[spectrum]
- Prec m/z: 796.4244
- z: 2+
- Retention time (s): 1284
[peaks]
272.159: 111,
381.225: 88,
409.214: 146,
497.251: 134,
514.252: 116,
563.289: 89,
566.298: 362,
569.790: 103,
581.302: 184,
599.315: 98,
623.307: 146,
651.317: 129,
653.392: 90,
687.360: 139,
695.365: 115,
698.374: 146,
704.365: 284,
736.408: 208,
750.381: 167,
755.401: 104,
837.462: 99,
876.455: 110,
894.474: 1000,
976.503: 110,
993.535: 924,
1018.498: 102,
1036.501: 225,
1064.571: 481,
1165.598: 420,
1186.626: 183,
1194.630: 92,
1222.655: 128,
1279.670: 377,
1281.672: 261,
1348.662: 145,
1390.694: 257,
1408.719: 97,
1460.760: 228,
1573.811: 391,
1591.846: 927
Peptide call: LAQGGTAVGTGINAHPK
Confidence: 99%
Chemical formula: C68H114N22O22 | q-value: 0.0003 | Residues whose order the peaks leave open: L1-A2, G5-T6, G11-I12, N13-A14, H15-K17
Ion assignments: 381.225: y3, 566.298: y5, 736.408: y7, 837.462: y8, 894.474: y9, 993.535: y10, 1064.571: y11, 1222.655: y13, 1279.670: y14, 704.365: y15 2+, 599.315: b7, 698.374: b8, 755.401: b9, 876.455: y9-H2O, 976.503: y10-NH3, 1390.694: y15-NH3, 695.365: y15-H2O 2+, 1460.760: y16-H2O, 409.214: b5-H2O, 581.302: b7-H2O, 1194.630: b14-NH3, 1591.846: parent, 272.159: int. TAV

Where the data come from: Proteolysis was carried out with trypsin. Instrument | timsTOF Pro.